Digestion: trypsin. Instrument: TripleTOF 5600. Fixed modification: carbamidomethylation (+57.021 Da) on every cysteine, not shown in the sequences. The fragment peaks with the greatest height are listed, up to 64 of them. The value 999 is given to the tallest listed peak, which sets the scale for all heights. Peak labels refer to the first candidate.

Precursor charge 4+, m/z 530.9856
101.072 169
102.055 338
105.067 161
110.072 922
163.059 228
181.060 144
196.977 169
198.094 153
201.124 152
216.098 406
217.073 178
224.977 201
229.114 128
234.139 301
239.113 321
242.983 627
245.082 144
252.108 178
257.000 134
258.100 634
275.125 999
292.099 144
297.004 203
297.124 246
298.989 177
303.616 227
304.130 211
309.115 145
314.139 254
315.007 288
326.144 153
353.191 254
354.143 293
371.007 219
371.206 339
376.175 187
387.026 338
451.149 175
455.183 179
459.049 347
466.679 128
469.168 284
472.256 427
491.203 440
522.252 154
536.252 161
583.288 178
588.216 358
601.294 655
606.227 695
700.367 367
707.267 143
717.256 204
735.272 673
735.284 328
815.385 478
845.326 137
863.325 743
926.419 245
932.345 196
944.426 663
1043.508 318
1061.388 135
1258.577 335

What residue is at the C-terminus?
The residue is lysine (K).

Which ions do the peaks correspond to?
- b2, 275.125
- imm H, 110.072
- b7, 863.325
- b5, 606.227
- b6, 735.272
- y8, 944.426
- y5, 601.294
- y7, 815.385
- b4, 491.203
- y4, 472.256
- int QS, 216.098
- y6, 700.367
- b5-H2O, 588.216
- y3, 371.206
- imm E, 102.055
- y11, 1258.577
- int HT, 239.113
- y9, 1043.508
- int HTD, 354.143
- int HTDD, 469.168
- y3-H2O, 353.191
- y8-H2O, 926.419
- b5(2+), 303.616
- b6-H2O, 717.256
- b8-H2O, 932.345
- b3, 376.175
- y5-H2O, 583.288
- imm Q, 101.072
- y9(2+), 522.252
- int THS, 326.144
- b7-H2O, 845.326
- b9-NH3, 1061.388
- b8-H2O(2+), 466.679

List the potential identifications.
1. HHTDDEQSQVEDVETHSK, probability 99%

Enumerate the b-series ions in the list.
b2, b3, b4, b5, b6 and b7.